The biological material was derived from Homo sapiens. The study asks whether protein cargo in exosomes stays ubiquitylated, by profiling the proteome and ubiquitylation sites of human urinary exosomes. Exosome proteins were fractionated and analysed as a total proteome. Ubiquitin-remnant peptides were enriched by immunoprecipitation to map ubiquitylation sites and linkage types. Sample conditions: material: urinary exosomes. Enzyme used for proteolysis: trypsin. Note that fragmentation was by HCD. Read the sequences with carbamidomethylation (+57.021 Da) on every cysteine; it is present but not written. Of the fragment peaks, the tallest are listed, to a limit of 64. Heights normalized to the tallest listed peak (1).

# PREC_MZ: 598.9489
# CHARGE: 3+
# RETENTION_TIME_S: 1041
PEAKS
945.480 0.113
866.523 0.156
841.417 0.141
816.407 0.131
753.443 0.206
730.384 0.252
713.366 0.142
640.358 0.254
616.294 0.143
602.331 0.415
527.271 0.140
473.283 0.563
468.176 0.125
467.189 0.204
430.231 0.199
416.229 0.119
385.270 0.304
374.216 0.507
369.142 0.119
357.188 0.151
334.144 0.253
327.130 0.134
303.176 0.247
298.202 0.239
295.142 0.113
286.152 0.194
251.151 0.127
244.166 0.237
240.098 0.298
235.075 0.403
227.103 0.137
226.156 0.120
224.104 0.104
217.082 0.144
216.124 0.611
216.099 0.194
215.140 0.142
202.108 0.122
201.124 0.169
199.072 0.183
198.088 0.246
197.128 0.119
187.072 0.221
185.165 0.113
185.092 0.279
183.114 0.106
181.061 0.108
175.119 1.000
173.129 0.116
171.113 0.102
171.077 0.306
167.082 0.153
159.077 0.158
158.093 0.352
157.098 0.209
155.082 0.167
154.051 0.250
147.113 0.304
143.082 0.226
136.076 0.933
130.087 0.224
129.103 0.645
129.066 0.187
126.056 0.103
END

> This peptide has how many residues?
It has 17 residues.

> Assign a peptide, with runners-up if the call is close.
QSEGTYSPSQQEVAGAR (near certain)

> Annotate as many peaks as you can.
Imm-Y	136.076
y1-NH3+	158.093
y1+	175.119
b2-H2O+	198.088
b2-NH3+	199.072
b2+	216.099
y3-NH3+	286.152
y3+	303.176
b3-H2O+	327.130
y4-NH3+	357.188
y4+	374.216
y5+	473.283
y6+	602.331
y7-NH3+	713.366
y7+	730.384
y8-NH3+	841.417
y9+	945.480

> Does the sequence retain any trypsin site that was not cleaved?
No site was missed.